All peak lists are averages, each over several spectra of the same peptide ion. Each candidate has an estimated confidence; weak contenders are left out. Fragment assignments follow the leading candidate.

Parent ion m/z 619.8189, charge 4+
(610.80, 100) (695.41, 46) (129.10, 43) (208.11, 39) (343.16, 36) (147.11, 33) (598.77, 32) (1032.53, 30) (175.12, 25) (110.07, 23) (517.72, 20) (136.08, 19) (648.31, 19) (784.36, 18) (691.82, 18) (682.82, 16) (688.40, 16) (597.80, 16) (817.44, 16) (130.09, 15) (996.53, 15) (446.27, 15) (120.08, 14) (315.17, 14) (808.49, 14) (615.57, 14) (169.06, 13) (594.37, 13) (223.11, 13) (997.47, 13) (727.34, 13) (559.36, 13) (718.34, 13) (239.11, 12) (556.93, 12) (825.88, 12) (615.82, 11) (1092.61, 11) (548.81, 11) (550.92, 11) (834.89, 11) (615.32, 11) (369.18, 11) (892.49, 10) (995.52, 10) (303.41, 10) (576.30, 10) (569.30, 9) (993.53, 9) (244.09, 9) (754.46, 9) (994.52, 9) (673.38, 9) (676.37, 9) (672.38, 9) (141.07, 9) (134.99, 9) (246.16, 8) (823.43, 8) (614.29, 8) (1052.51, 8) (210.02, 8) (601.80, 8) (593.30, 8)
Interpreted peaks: 110.07 [H immonium], 120.08 [F immonium], 129.10 [y1-H2O], 130.09 [y1-NH3], 147.11 [y1], 239.11 [b2], 315.17 [internal QVS], 343.16 [internal DQV], 446.27 [y8-H2O(2+)], 556.93 [b16(3+)], 598.77 [b11(2+)], 615.32 [precursor-H2O(4+)], 615.57 [precursor-NH3(4+)], 615.82 [precursor-NH3(4+)+i], 648.31 [b12(2+)], 682.82 [b13-H2O(2+)], 691.82 [b13(2+)], 695.41 [y6], 718.34 [b14-H2O(2+)], 727.34 [b14(2+)], 784.36 [b15(2+)], 808.49 [y7], 825.88 [b16-H2O(2+)], 834.89 [b16(2+)]
Peptide: HTTSQANRGDQVSANTLTTAFKK
Estimated probability: 90%
Elemental formula: C103H170N34O37
Intensity explained: 44%
Residues the ladder does not order: H1-T2, T3-Q11, T18-K22

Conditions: The sample material stems from Escherichia coli. Fragmentation | HCD.